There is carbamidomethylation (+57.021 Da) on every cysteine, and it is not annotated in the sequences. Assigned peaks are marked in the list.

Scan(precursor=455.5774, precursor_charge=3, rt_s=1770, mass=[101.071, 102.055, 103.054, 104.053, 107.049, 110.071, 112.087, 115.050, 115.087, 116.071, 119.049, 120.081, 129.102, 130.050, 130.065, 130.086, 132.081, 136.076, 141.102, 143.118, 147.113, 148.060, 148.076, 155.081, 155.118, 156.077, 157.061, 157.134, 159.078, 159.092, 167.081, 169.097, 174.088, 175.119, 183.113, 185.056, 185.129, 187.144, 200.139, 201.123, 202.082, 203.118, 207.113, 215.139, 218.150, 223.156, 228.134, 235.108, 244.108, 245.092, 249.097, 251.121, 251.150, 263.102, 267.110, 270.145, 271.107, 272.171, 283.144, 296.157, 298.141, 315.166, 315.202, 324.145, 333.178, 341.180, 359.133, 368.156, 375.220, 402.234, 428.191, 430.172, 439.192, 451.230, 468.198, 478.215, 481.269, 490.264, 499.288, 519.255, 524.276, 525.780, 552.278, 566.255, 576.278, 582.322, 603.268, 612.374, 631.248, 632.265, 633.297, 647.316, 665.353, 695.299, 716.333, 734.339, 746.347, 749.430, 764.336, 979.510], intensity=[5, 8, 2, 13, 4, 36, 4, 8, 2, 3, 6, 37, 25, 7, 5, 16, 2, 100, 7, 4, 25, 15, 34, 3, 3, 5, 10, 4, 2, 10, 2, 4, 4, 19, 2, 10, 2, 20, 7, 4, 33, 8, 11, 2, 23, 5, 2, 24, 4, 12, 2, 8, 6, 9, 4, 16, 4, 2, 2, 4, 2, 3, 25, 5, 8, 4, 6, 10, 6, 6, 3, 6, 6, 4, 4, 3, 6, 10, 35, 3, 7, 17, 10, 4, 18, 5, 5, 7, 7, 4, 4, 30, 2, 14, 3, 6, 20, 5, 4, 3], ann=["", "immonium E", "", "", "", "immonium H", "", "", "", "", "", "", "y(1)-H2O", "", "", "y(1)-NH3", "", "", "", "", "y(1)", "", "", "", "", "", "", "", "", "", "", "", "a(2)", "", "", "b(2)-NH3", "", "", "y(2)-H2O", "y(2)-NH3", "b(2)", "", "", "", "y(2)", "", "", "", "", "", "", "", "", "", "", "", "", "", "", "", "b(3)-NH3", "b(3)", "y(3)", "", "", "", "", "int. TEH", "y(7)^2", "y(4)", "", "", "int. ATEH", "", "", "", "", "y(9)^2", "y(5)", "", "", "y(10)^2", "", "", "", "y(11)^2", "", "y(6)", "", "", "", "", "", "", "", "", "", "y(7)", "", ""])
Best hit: SNIATEHIPSPAK
Confidence in the match: 0.99
PTMs: none | Molecular formula: C59H97N17O20 | Calculated monoisotopic mass: 1363.7096 Da | Bond coverage: 10 of 12 | Organism: Homo sapiens | Stretches of unproven order: S1-N2, T5-E6

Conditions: The sample comes from Homo sapiens. The sample: method: Q Exactive, LC-MS/MS. Fragmented by HCD.